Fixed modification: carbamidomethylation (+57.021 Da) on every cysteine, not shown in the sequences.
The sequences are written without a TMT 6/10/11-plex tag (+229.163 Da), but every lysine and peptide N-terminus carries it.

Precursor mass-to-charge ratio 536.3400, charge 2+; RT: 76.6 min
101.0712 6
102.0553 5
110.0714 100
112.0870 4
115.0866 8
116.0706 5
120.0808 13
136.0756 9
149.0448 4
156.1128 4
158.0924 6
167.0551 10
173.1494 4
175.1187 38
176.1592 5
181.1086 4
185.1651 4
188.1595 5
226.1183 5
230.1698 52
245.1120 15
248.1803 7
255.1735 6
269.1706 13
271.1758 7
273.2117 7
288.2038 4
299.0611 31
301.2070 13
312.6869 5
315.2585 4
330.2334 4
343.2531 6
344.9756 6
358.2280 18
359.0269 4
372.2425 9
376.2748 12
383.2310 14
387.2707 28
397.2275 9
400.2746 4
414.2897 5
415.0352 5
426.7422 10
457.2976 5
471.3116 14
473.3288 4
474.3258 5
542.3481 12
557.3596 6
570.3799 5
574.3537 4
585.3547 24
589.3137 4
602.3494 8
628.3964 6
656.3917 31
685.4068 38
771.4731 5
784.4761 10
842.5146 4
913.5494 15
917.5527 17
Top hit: AAVVDVIR
Conf.: very high, 99%
Molecular formula: C45[13C]4H87N12[15N]O13
Intensity explained: 32%
Source protein: Prolactin-inducible protein homolog (PIP, F6V6R7)
Species: Equus caballus
Observed mass: 1070.665 Da
Residues whose order the peaks leave open: none
Peak identities: 175.1187 -> y1, 288.2038 -> y2, 387.2707 -> y3, 771.4731 -> y7, 301.2070 -> b1, 372.2425 -> b2, 471.3116 -> b3, 570.3799 -> b4, 685.4068 -> b5, 784.4761 -> b6, 158.0924 -> y1-17, 271.1758 -> y2-17, 273.2117 -> a1, 112.0870 -> immonium R-17, 230.1698 -> tag ion

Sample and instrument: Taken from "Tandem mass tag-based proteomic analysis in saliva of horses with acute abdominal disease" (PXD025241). The sample was sourced from Equus caballus. The sample: material: saliva; mixed conditions: acute abdominal disease and healthy horses with pooled internal standard. Cleavage enzyme: trypsin. MS/MS acquired on Q Exactive Plus.